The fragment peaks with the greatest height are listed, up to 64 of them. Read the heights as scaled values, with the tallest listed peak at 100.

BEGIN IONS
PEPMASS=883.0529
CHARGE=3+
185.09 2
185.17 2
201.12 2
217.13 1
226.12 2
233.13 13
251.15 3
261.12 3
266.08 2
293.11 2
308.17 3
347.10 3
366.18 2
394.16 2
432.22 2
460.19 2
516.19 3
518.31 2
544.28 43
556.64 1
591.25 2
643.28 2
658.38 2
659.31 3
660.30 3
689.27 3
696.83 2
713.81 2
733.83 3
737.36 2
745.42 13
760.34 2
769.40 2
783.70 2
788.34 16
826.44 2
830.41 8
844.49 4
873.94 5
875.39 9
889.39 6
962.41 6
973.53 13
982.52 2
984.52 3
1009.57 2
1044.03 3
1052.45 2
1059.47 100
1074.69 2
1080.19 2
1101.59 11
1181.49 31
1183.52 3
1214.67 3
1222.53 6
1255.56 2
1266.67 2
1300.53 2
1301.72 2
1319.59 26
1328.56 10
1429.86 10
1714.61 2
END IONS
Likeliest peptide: DLHC(+57.02)YVTYEFPYPSSEDPQSGR
Confidence in the match: 0.99
Modified residues: carbamidomethylation on C4; Error: +1.4 ppm; Intensity explained: 71%; Bonds covered: 13 of 21; Protein's organism: Nematostella vectensis; Observed mass: 2646.137 Da
Ions assigned: [(185.09, "int(PS)"), (201.12, "a2"), (226.12, "int(PQ)"), (233.13, "int(PY-CO)"), (251.15, "int(LH)"), (261.12, "int(PY)"), (293.11, "int(YE)"), (366.18, "b3"), (394.16, "int(TYE)"), (516.19, "int(PSSED)"), (544.28, "y5"), (591.25, "b9^2+"), (659.31, "y6"), (660.30, "y12^2+"), (689.27, "b5"), (733.83, "y13^2+"), (760.34, "a6"), (788.34, "b6"), (875.39, "y8"), (889.39, "b7"), (962.41, "y9"), (1052.45, "b8"), (1059.47, "y10"), (1181.49, "b9"), (1222.53, "y11"), (1319.59, "y12"), (1328.56, "b10")]

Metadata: The sample was sourced from Nematostella vectensis. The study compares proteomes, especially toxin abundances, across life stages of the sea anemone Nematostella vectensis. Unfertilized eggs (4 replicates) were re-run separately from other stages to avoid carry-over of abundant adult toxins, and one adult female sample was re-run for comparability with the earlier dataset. Enzymatic digestion was performed using trypsin. The peptides were measured on Q Exactive. Multiply charged fragments may be listed at their singly charged m/z, since the data were charge-deconvoluted.